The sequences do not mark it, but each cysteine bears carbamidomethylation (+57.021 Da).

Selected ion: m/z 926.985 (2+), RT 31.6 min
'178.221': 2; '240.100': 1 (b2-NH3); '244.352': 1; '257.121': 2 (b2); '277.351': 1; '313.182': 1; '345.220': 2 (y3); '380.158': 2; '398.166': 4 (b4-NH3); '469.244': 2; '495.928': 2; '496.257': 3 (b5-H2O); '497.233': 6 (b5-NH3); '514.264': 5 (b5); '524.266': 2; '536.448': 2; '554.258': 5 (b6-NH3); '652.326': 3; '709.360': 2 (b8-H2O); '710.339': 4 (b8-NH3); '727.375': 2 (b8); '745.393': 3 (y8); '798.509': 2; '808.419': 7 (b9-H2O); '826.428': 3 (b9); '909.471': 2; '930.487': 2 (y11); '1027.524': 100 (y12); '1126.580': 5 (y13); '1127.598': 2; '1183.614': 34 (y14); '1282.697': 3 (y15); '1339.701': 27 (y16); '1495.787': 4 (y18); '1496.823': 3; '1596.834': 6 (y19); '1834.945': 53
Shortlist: {"QQTGVGVGVPGGAGGNTAGLR": 0.99}
Chemical formula: C76H129N27O27
Theoretical neutral mass: 1851.9551 Da
Cleavages seen: 10 of 20
Residues the ladder does not order: G4-V5, G11-A13, G14-A18, G19-R21

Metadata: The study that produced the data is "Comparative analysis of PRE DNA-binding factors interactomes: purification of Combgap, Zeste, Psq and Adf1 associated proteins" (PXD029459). Organism: Drosophila melanogaster. S2 nuclear extract immunoprecipitated with antibody-coupled protein A Sepharose, SDS elution, TCA precipitation, SDC reduction/alkylation, trypsin digestion, SDB-RPS StageTip cleanup; nanoLC C18 reverse phase, Orbitrap Fusion Lumos, DDA with HCD. Experimental condition: strain: S2 cells; material: nuclear extract; extract: immunoprecipitation eluate. The proteins were cleaved with trypsin. Spectrometer: Orbitrap Fusion Lumos.